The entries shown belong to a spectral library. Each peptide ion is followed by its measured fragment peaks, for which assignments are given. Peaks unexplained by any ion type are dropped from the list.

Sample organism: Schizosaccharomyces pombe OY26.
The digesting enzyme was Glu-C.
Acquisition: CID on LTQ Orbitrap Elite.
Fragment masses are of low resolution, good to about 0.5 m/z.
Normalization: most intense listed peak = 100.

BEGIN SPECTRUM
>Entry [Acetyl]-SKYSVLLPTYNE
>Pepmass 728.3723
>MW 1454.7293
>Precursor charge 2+
606.3 3 = y5-NH3
607.3 4 = b5
608.4 1 = b5 M+1
623.3 82 = y5
624.3 5 = y5 M+1
692.5 3 = a6
702.6 3 = b6-H2O
736.4 29 = y6
737.3 2 = y6 M+1
815.6 9 = b7-H2O
833.5 100 = b7
849.5 13 = y7
948.6 3 = y8
1194.8 4 = b10
END SPECTRUM
Posterior probability: 0.99